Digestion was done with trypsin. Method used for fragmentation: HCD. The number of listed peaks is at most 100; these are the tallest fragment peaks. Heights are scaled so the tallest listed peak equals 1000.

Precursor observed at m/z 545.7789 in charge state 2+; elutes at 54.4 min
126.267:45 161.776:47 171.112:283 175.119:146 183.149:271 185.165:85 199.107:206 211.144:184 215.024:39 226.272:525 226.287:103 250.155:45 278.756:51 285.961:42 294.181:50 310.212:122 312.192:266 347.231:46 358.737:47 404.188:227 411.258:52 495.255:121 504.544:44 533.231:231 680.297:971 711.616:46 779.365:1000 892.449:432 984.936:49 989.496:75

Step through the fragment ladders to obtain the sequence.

Precursor record: m/z 545.7789 | charge 2+ | neutral mass 1089.543 Da.

In the y series, reading runs from the C-terminus and begins at water plus a proton (19.018):
y1 175.119: +156.101 = R
y ion 404.188: +229.069 = a gap that fits D + N (order open)
y ion 533.231: +129.043 = E
y ion 680.297: +147.066 = F
y ion 779.365: +99.068 = V
y ion 892.449: +113.084 = L/I
y ion 989.496: +97.047 = P
Step from the final y ion to the whole peptide (MH+): 101.05 = T

b series, read from the N-terminus, starting from a proton (1.007):
b2 199.107: +198.100 = a gap that fits P + T (order open)
b3 312.192: +113.085 = L/I
b4 411.258: +99.066 = V

These singly charged ions give only part of the sequence: TPLVFE[229.069]R. Read L as L or I.

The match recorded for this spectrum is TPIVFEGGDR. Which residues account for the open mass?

Gap 229.069 -> GGD (229.070)
Calculated mass 1089.545 Da; observed 1089.543 Da.

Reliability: confident
Assigned peaks: 779.37 = y7 | 680.30 = y6 | 892.45 = y8 | 171.11 = a2 | 183.15 = internal PI-CO | 312.19 = b3 | 533.23 = y5 | 404.19 = y4 | 199.11 = b2 | 211.14 = internal PI | 175.12 = y1 | 310.21 = internal PIV | 495.26 = y9++ | 989.50 = y9 | 411.26 = b4 | 294.18 = b3-H2O